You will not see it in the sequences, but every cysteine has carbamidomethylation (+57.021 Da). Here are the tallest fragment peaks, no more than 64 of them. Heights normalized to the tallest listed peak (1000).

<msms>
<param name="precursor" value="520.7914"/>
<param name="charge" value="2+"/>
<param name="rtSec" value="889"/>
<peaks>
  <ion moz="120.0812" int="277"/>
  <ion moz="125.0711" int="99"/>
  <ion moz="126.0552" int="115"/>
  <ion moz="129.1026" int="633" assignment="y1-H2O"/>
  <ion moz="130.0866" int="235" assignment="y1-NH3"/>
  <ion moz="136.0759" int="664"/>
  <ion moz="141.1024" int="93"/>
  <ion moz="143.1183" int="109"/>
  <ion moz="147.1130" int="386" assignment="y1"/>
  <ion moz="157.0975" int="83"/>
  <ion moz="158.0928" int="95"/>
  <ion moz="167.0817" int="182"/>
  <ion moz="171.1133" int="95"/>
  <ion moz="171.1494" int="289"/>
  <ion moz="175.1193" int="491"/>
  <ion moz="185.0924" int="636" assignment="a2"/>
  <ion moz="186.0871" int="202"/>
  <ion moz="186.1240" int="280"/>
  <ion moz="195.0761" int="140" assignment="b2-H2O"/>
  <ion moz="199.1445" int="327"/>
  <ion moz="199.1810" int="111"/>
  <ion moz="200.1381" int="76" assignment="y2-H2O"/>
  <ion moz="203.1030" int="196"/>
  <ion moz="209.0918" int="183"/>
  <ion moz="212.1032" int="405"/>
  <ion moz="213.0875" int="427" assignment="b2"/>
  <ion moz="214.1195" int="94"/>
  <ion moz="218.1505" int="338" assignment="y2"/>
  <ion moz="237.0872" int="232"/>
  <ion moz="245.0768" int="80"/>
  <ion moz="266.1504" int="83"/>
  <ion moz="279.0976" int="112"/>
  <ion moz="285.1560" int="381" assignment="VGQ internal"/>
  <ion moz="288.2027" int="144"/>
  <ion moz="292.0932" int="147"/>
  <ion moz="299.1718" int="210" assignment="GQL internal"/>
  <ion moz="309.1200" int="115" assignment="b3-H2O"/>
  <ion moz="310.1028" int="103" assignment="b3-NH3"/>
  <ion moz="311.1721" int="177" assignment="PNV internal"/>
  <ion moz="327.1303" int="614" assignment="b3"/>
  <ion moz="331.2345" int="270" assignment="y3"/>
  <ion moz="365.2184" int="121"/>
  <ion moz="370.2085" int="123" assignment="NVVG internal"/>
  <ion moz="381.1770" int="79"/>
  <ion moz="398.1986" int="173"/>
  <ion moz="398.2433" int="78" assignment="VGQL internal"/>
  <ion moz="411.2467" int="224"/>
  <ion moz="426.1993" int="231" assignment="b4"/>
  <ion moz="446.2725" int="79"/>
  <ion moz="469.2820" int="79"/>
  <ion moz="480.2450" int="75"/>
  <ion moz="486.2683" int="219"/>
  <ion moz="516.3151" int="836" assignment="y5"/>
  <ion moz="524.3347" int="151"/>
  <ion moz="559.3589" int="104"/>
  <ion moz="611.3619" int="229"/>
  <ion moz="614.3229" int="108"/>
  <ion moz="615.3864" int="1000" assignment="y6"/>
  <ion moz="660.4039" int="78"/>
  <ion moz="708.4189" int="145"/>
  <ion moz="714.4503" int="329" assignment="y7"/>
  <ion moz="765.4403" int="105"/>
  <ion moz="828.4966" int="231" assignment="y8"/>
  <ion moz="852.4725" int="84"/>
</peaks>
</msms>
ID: DPNVVGQLAK
Confidence: confident, 99%
Modifications: none; Elemental formula: C45H77N13O15; Calculated mass: 1039.5662 Da; Intensity explained: 51%; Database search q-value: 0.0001; Precursor neutral mass: 1039.568 Da

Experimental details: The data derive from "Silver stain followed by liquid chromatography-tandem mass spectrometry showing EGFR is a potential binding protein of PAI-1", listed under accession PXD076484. Sample: Homo sapiens. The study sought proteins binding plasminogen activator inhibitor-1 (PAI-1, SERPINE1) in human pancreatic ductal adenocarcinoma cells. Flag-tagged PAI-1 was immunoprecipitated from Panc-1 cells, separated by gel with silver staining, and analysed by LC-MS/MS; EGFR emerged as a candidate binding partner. Recorded for this sample: strain: Panc-1; material: pancreatic ductal adenocarcinoma cells; treatment: pull-down with bait Flag-PAI-1; extract: anti-Flag immunoprecipitate. Enzyme: trypsin. Instrument: Q Exactive Plus, HCD.